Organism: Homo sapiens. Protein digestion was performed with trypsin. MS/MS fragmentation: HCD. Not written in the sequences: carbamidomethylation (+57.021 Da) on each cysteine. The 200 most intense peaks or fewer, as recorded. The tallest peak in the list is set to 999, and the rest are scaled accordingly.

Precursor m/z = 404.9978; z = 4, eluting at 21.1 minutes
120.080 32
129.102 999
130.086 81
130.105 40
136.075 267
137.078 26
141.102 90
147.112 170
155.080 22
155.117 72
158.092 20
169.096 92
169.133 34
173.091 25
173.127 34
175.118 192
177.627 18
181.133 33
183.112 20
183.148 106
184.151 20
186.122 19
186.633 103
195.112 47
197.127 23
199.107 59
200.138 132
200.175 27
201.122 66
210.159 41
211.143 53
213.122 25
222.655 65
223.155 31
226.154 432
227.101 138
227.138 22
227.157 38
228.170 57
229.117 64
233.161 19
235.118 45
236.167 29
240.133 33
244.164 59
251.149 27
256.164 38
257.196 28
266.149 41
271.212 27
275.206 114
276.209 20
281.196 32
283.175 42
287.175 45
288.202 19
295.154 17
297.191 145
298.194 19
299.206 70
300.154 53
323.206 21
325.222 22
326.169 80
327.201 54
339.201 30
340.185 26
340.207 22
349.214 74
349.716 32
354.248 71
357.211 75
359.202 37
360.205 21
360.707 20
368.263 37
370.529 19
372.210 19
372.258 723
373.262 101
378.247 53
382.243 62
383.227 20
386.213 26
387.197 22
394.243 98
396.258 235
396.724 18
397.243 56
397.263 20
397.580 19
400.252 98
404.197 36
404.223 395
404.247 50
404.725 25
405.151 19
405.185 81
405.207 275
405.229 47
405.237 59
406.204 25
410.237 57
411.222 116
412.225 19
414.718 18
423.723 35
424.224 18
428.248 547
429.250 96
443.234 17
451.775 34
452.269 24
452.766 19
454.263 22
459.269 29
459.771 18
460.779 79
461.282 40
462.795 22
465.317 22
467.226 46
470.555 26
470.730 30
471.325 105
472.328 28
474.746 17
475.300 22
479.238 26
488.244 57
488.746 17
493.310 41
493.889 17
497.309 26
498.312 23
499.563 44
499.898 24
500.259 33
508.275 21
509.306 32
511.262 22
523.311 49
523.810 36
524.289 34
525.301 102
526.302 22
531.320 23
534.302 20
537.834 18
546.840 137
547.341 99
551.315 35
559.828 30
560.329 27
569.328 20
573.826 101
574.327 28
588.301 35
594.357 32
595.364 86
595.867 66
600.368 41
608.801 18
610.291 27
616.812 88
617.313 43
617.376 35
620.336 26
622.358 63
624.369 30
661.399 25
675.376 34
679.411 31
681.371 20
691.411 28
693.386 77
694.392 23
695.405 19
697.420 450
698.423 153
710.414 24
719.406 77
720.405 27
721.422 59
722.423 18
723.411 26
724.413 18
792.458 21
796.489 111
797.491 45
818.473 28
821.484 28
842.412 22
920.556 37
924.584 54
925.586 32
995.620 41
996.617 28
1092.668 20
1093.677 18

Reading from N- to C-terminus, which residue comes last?
Lysine, written K.

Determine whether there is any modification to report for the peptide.
The answer is no.

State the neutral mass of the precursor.
Neutral mass = 4 × (m/z − 1.00728) = 1615.962 Da.

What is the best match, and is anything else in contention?
#1 KVEAPPAKVPEVPKK (99%)

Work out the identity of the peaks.
129.102 y1-H2O+ | 130.086 y1-NH3+ | 130.105 y1-H2O+ 13C | 141.102 int. AP-CO | 147.112 y1+ | 169.096 int. AP | 169.133 int. VP-CO | 186.633 y3++ | 195.112 int. PP | 197.127 int. VP | 199.107 int. PE-CO | 200.138 int. AK | 200.175 a2+ | 201.122 int. VE-CO | 210.159 b2-H2O+ | 211.143 b2-NH3+ | 226.154 int. PK | 227.101 int. PE | 227.157 int. PK 13C | 228.170 b2+ | 229.117 int. VE | 236.167 y4++ | 257.196 y2-H2O+ | 266.149 int. APP | 275.206 y2+ | 276.209 y2+ 13C | 297.191 int. PAK | 298.194 int. PAK 13C | 299.206 int. AKV | 300.154 int. VEA | 325.222 int. KVP | 326.169 int. VPE | 339.201 b3-H2O+ | 340.185 b3-NH3+ | 349.214 y6++ | 349.716 y6++ 13C | 354.248 y3-H2O+ | 357.211 b3+ | 372.258 y3+ | 373.262 y3+ 13C | 394.243 int. PPAK | 396.258 int. PAKV | 397.243 y11+++ | 397.263 int. PAKV 13C | 397.580 y11+++ 13C | 400.252 a4+ | 410.237 b4-H2O+ | 411.222 b4-NH3+ | 412.225 b4-NH3+ 13C | 428.248 b4+ | 429.250 b4+ 13C | 451.775 b9-H2O++ | 452.269 b9-NH3++ | 454.263 int. KVPE | 460.779 b9++ | 461.282 b9++ 13C | 462.795 y8++ | 471.325 y4+ | 472.328 y4+ 13C | 493.310 int. PPAKV | 497.309 a5+ | 508.275 b5-NH3+ | 509.306 b10++ | 525.301 b5+ | 526.302 b5+ 13C | 537.834 y10-H2O++ | 546.840 y10++ | 547.341 y10++ 13C | 551.315 int. PEVPK | 573.826 b11++ | 574.327 b11++ 13C | 594.357 a6+ | 595.364 y11++ | 595.867 y11++ 13C | 600.368 y5+ | 622.358 b6+ | 675.376 b7-H2O+ | 679.411 y6-H2O+ | 693.386 b7+ | 694.392 b7+ 13C | 695.405 y13++ | 697.420 y6+ | 698.423 y6+ 13C | 796.489 y7+ | 797.491 y7+ 13C | 821.484 b8+ | 920.556 b9+ | 924.584 y8+ | 925.586 y8+ 13C | 995.620 y9+ | 996.617 y9+ 13C | 1092.668 y10+ | 1093.677 y10+ 13C

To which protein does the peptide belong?
Titin (TTN, Q8WZ42), residues 10951 to 10965.

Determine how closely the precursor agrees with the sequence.
theoretical_mz=404.9988; error=-2.5 ppm.

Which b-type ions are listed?
b2, b3, b4, b5, b6, b7, b8, b9, b10 and b11.